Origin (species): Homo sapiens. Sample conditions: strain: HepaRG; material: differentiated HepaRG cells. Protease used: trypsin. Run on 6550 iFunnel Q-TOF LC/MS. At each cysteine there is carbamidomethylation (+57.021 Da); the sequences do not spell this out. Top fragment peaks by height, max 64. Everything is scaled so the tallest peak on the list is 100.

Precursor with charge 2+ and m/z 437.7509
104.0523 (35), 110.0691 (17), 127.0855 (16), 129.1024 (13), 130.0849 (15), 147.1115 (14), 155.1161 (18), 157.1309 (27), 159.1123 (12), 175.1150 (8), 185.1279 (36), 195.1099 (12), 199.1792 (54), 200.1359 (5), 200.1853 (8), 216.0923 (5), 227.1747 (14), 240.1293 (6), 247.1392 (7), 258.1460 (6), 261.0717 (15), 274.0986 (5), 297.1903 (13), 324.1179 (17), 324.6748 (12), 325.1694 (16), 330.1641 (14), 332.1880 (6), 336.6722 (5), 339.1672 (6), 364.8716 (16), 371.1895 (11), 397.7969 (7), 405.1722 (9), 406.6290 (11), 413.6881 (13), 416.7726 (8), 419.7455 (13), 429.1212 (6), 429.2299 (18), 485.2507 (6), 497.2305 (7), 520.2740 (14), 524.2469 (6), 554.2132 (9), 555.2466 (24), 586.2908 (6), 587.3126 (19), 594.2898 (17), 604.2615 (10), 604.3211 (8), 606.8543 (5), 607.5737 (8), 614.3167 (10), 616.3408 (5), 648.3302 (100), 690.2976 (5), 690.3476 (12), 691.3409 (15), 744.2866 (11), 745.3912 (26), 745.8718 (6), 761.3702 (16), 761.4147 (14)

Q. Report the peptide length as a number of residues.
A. Its length is 8 residues.

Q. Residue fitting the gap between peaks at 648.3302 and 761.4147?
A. The gap amounts to 113.0845; the matching residue is leucine or isoleucine (L/I) at residue mass 113.0841.

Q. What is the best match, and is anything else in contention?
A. LLQSTGQK - 95%

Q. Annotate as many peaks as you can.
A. 648.3302 (y6); 199.1792 (a2); 130.0849 (y1-NH3); 227.1747 (b2); 761.4147 (y7); 147.1115 (y1); 520.2740 (y5); 129.1024 (y1-H2O); 324.6748 (y6²⁺); 332.1880 (y3); 258.1460 (y2-NH3)

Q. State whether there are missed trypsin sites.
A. No missed sites.

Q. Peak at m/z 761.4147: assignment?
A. Peak at m/z 761.4147, assigned y7: the last 7 residues (LQSTGQK), charge 1+.

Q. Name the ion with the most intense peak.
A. At m/z 648.3302 the ion is y6, which denotes the last 6 residues (QSTGQK), charge 1+.